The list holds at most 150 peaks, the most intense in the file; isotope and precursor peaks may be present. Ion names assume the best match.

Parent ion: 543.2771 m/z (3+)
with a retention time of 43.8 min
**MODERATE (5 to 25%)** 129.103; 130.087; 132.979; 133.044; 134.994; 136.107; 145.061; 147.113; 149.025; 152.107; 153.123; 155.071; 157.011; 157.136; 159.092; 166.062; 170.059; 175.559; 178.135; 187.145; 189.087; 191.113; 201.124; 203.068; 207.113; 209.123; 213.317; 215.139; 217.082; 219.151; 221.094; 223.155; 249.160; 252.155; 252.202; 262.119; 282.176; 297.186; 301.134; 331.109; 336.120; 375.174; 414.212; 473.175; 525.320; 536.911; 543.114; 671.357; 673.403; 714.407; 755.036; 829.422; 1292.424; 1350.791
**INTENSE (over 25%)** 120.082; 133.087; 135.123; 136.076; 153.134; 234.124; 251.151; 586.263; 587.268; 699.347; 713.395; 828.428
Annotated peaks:
153.134 y1 +K[+6.0201]
252.202 y2 +V
525.320 y4 +C[+57.0215]L
713.395 y6 +ST
828.428 y7 +D
251.151 b2 +LH
414.212 b3 +Y
586.263 b5 +GD
699.347 b6 +L
135.123 y1-H2O
136.107 y1-NH3
223.155 a2
671.357 a6
187.145 int LT-CO
189.087 int ST
203.068 int DS
215.139 int LT
217.082 int TD
221.094 int YG
336.120 int YGD
133.044 imm C(cam)
136.076 imm Y
252.155 b2 13C
587.268 b5 13C
Ranking:
- LHYGDLTDSTC[+57.0215]LVK[+6.0201], 99%
Modified residues: carbamidomethylation on C11 and a heavy SILAC label on K14
Formula: C64[13C]6H112N18O24S
Calculated mass: 1626.8019 Da
Precursor mass error: +4.7 ppm
Cleavages seen: 9 of 13
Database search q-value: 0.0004
Protein: GDP-mannose 4,6 dehydratase (Gmds, Q8K0C9)
Protein's organism: Mus musculus
Observed mass: 1626.809 Da
Residues the ladder does not order: L1-H2, G4-D5, S9-T10, C11-L12

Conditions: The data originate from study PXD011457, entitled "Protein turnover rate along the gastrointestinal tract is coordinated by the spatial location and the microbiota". The sample was obtained from Mus musculus. Proteolysis: trypsin. Ion dissociation was performed by HCD.